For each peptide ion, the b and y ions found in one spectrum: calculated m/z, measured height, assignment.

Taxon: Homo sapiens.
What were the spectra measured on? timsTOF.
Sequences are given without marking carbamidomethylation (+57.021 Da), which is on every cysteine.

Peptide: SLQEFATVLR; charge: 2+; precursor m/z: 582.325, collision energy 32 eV
> 288.203   13 (y_2)
> 329.182   28 (b_3)
> 387.271   13 (y_3)
> 458.225   11 (b_4)
> 488.319   13 (y_4)
> 559.356   89 (y_5)
> 605.293   15 (b_5)
> 676.330   25 (b_6)
> 706.425   100 (y_6)
> 777.378   10 (b_7)
> 835.467   38 (y_7)
> 876.446   12 (b_8)
> 963.526   59 (y_8)

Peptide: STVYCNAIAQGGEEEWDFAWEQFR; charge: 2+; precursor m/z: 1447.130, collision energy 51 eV
> 322.187   95 (y_2)
> 450.246   79 (y_3)
> 579.289   100 (y_4)
> 611.249   40 (b_5)
> 765.368   40 (y_5)
> 796.329   65 (b_7)
> 836.405   66 (y_6)
> 909.413   59 (b_8)
> 980.451   36 (b_9)
> 983.473   32 (y_7)
> 1108.509   65 (b_10)
> 1222.552   38 (b_12)
> 1284.580   75 (y_9)
> 1413.622   53 (y_10)

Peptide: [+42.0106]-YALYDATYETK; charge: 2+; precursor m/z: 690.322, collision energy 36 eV
> 277.118   54 (b_2)
> 377.203   13 (y_3)
> 390.202   7 (b_3)
> 540.266   23 (y_4)
> 553.266   14 (b_4)
> 641.314   24 (y_5)
> 668.293   10 (b_5)
> 712.351   43 (y_6)
> 827.378   53 (y_7)
> 840.377   8 (b_7)
> 990.441   100 (y_8)
> 1103.526   34 (y_9)
> 1174.563   15 (y_10)

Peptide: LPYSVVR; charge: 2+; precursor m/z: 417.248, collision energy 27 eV
> 274.187   17 (y_2)
> 373.256   17 (y_3)
> 374.207   22 (b_3)
> 460.288   82 (y_4)
> 560.308   23 (b_5)
> 623.351   100 (y_5)
> 720.404   65 (y_6)

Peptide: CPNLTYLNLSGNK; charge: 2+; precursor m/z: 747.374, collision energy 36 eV
> 261.156   49 (y_2)
> 318.177   31 (y_3)
> 372.134   29 (b_3)
> 405.209   66 (y_4)
> 485.218   78 (b_4)
> 518.293   79 (y_5)
> 586.265   44 (b_5)
> 632.336   41 (y_6)
> 745.420   57 (y_7)
> 749.329   27 (b_6)
> 862.413   35 (b_7)
> 908.484   54 (y_8)
> 1009.531   100 (y_9)
> 1089.540   31 (b_9)
> 1122.615   17 (y_10)
> 1233.593   33 (b_11)
> 1236.658   17 (y_11)
> 1347.636   29 (b_12)

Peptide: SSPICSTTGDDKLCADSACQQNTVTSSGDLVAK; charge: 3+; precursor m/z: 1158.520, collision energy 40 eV
> 317.218   59 (y_3)
> 602.351   58 (y_6)
> 776.415   35 (y_8)
> 877.463   42 (y_9)
> 976.531   74 (y_10)
> 1077.579   39 (y_11)
> 1198.991   52 (b_22^2)
> 1319.680   61 (y_13)
> 1320.597   100 (y_25^2)
> 1522.629   32 (b_29^2)

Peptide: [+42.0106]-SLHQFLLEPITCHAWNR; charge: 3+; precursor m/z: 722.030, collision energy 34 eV
> 289.162   21 (y_2)
> 328.164   33 (b_5^2)
> 342.172   19 (y_5^2)
> 380.193   72 (b_3)
> 384.706   14 (b_6^2)
> 422.188   23 (y_6^2)
> 441.248   33 (b_7^2)
> 472.711   34 (y_7^2)
> 475.241   10 (y_3)
> 505.769   22 (b_8^2)
> 508.251   37 (b_4)
> 529.253   23 (y_8^2)
> 546.278   48 (y_4)
> 554.295   23 (b_9^2)
> 577.780   89 (y_9^2)
> 610.837   32 (b_10^2)
> 642.301   33 (y_10^2)
> 655.320   100 (b_5)
> 661.361   25 (b_11^2)
> 683.337   63 (y_5)
> 698.843   16 (y_11^2)
> 755.385   33 (y_12^2)
> 768.404   88 (b_6)
> 809.906   10 (b_13^2)
> 828.919   29 (y_13^2)
> 843.368   24 (y_6)
> 845.424   13 (b_14^2)
> 881.488   60 (b_7)
> 892.949   21 (y_14^2)
> 938.464   15 (b_15^2)
> 944.416   53 (y_7)
> 961.478   57 (y_15^2)
> 995.486   13 (b_16^2)
> 1010.531   68 (b_8)
> 1057.500   22 (y_8)
> 1107.583   11 (b_9)
> 1154.552   61 (y_9)
> 1220.667   10 (b_10)
> 1283.595   8 (y_10)
> 1321.715   7 (b_11)
> 1396.679   11 (y_11)
> 1481.746   11 (b_12)
> 1509.763   7 (y_12)

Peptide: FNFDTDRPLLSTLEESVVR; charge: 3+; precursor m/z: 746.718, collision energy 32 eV
> 262.119   63 (b_2)
> 274.187   24 (y_2)
> 373.256   59 (y_3)
> 460.288   97 (y_4)
> 510.272   33 (y_9^2)
> 524.214   48 (b_4)
> 553.767   75 (b_9^2)
> 589.330   60 (y_5)
> 610.309   33 (b_10^2)
> 625.262   52 (b_5)
> 718.373   54 (y_6)
> 740.289   47 (b_6)
> 749.933   64 (y_13^2)
> 760.891   56 (b_13^2)
> 831.457   41 (y_7)
> 857.970   52 (y_15^2)
> 896.390   79 (b_7)
> 915.484   22 (y_16^2)
> 932.505   52 (y_8)
> 933.449   60 (b_16^2)
> 989.018   100 (y_17^2)
> 1019.537   25 (y_9)
> 1046.039   72 (y_18^2)
> 1106.526   52 (b_9)
> 1132.621   30 (y_10)
> 1219.611   25 (b_10)
> 1306.643   27 (b_11)
> 1342.758   42 (y_12)

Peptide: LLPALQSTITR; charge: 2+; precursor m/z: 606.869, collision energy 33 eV
> 276.167   20 (y_2)
> 389.251   13 (y_3)
> 490.298   22 (y_4)
> 577.330   75 (y_5)
> 705.389   100 (y_6)
> 818.473   42 (y_7)
> 889.510   92 (y_8)
> 937.572   27 (b_9)
> 986.563   54 (y_9)
> 1099.647   23 (y_10)

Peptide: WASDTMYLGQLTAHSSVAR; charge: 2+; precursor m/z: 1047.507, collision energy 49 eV
> 656.347   45 (y_6)
> 692.271   100 (b_6)
> 727.385   89 (y_7)
> 855.334   62 (b_7)
> 968.418   65 (b_8)
> 1069.575   41 (y_10)
> 1126.596   48 (y_11)
> 1402.744   72 (y_13)
> 1438.667   43 (b_13)

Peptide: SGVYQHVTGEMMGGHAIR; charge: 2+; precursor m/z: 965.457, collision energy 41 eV
> 359.240   63 (y_3)
> 535.251   40 (b_5)
> 610.342   55 (y_6)
> 771.378   51 (b_7)
> 872.423   100 (y_8)
> 872.426   38 (b_8)
> 1058.487   27 (y_10)
> 1159.535   33 (y_11)
> 1258.603   33 (y_12)
> 1395.662   23 (y_13)

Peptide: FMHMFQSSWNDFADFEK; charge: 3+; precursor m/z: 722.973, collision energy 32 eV
> 276.155   33 (y_2)
> 279.116   12 (b_2)
> 378.682   32 (y_6^2)
> 411.675   36 (b_6^2)
> 416.175   55 (b_3)
> 423.224   34 (y_3)
> 455.191   28 (b_7^2)
> 493.217   70 (y_8^2)
> 498.707   100 (b_8^2)
> 538.251   78 (y_4)
> 547.216   25 (b_4)
> 586.256   20 (y_9^2)
> 591.747   46 (b_9^2)
> 609.288   58 (y_5)
> 629.772   44 (y_10^2)
> 648.768   37 (b_10^2)
> 694.284   21 (b_5)
> 706.282   18 (b_11^2)
> 756.356   21 (y_6)
> 822.343   70 (b_6)
> 871.383   75 (y_7)
> 909.375   35 (b_7)
> 985.426   23 (y_8)
> 996.407   35 (b_8)
> 1010.422   51 (y_16^2)
> 1171.505   21 (y_9)
> 1182.486   26 (b_9)
> 1258.537   22 (y_10)
> 1345.570   36 (y_11)